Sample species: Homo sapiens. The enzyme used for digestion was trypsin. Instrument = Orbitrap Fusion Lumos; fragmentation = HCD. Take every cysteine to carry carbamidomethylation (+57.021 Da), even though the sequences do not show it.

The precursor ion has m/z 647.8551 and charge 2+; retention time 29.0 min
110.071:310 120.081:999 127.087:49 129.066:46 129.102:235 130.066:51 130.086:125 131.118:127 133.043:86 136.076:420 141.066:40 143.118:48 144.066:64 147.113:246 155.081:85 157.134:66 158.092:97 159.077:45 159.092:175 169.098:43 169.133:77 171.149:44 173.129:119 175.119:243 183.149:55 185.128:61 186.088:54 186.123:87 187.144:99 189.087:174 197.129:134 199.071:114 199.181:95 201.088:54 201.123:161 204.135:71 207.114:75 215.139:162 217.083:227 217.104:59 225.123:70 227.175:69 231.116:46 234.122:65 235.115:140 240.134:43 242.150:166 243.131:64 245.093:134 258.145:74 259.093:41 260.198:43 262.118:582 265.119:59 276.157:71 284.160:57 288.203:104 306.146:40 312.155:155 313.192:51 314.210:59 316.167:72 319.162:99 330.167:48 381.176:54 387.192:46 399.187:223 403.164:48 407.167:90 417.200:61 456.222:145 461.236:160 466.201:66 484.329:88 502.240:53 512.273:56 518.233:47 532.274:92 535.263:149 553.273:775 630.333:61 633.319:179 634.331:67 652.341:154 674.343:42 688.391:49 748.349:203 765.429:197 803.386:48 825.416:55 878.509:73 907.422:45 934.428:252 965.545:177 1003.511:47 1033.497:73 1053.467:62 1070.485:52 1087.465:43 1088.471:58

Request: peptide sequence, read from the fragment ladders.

The precursor at m/z 647.8551 with charge 2+ has a neutral mass of 1293.696 Da.

The y ladder begins at 19.018 (water plus a proton) and is read from the C-terminus:
y1 147.113: +128.095 = K
y3 319.162: +172.049 = a gap (could be D + G, in either order)
y4 456.222: +137.060 = H
y5 553.273: +97.051 = P
y6 652.341: +99.068 = V
y7 765.429: +113.088 = L/I
y8 878.509: +113.080 = L/I
y9 965.545: +87.036 = S
Final y -> MH+: 329.16 = a gap, not read here

b ladder as read from the N-terminus, with a proton (1.007) as the base:
b2 217.083: +216.076 = a gap (could be D + T, or E + S, in either order)
b3 330.167: +113.084 = L/I
b4 417.200: +87.033 = S

So far the sequence reads (216.076 Da)LSLLVPH(172.049 Da)K, with masses in place of the unread parts. I and L are not distinguished.

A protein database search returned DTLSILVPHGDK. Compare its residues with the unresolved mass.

Gap 216.076 -> DT (216.075)
Gap 172.049 -> GD (172.048)
Whole peptide: calculated 1293.693 Da, measured 1293.696.

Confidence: 99%
Annotated peaks: H immonium (110.071), y1-H2O (129.102), y1-NH3 (130.086), y1 (147.113), a2 (189.087), b2-H2O (199.071), b2 (217.083), b3-H2O (312.155), internal LSI (314.210), y3 (319.162), b3 (330.167), b4-H2O (399.187), internal PHGD (407.167), b4 (417.200), y4 (456.222), b5-H2O (512.273), y5-H2O (535.263), y5 (553.273), y6-H2O (634.331), y6 (652.341), y7 (765.429), y8 (878.509), y9 (965.545)
Looks chimeric with: FNVWDTAGQEK, charge 2, m/z 647.81; its peaks: b2 (262.118), y2 (276.157), y4 (461.236), y5 (532.274), y6 (633.319), y7 (748.349), y8 (934.428), y9 (1033.497)